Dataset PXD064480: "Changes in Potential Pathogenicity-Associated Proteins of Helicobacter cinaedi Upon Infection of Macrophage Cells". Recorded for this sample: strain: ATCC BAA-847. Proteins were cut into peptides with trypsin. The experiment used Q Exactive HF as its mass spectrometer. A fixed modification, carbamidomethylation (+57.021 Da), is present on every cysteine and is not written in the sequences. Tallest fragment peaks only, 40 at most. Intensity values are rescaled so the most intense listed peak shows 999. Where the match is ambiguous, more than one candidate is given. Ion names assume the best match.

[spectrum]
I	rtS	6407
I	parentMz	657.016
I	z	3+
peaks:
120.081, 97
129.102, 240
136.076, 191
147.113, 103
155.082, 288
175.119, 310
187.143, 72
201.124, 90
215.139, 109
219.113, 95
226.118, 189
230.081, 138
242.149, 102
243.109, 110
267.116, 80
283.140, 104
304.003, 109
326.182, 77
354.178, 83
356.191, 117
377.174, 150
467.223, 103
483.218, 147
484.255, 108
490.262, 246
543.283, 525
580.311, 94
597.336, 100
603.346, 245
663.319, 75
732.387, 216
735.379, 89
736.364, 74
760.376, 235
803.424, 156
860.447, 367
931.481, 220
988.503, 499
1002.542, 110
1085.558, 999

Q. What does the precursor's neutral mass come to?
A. 1968.026 Da, i.e. (m/z − 1.00728) × 3.

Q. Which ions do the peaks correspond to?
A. 155.082: internal PG, 175.119: y1, 201.124: internal LS, 226.118: internal PGA, 242.149: b2, 243.109: internal QN, 283.140: internal PGAG, 354.178: internal PGAGA, 356.191: b3, 377.174: y3, 467.223: b5-NH3, 483.218: internal PGAGAE, 484.255: b5, 490.262: y4, 543.283: y11++, 580.311: b6-NH3, 597.336: b6, 603.346: y5, 732.387: y6, 803.424: y7, 860.447: y8, 931.481: y9, 988.503: y10, 1085.558: y11

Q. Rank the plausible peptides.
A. LQNAGLSSIPGAGAEILSDR
Match confidence: 0.99
Other candidates: none in contention

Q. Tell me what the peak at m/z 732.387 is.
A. The annotation at m/z 732.387 is y6, which stands for the last 6 residues (EILSDR), charge 1+.

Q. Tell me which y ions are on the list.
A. y1, y3, y4, y5, y6, y7, y8, y9, y10 and y11.

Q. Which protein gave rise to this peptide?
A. Cyclic dehypoxanthine futalosine synthase (mqnC, A0AAI8ML93), residues 161 to 180.